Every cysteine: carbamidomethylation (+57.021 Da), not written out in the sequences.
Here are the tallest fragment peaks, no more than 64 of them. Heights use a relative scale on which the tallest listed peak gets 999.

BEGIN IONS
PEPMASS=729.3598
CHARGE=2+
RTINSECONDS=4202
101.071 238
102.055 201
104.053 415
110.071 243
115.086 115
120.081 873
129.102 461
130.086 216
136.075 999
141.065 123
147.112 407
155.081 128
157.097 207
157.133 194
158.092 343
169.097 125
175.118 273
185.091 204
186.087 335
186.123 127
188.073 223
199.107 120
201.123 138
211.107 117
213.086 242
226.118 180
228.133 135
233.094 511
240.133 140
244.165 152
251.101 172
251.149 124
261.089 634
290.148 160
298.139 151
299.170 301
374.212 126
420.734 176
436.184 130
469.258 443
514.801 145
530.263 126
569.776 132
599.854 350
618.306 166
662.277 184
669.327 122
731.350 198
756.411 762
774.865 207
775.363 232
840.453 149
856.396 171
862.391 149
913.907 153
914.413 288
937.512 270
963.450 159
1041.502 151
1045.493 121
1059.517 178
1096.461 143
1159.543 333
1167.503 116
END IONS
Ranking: {"NALNSSDPWVQAR": 0.99}
Mass error: -0.6 ppm; Explained intensity: 18%; Organism: Sparus aurata; Precursor neutral mass: 1456.705 Da; Order not shown by the fragments: N1-A2, S5-D7, P8-V10, Q11-A12
Fragment ions: 101.071 Q immonium; 158.092 a2+; 175.118 y1+; 186.087 b2+; 299.170 b3+; 374.212 y3+; 756.411 y6+; 1045.493 y9+; 1159.543 y10+

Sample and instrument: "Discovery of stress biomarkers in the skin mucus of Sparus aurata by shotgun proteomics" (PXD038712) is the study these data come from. Species of origin: Sparus aurata. Recorded for this sample: material: skin mucus; treatment: hypoxia. Peptides were produced with trypsin as the protease. Mass spectrometer: Q Exactive.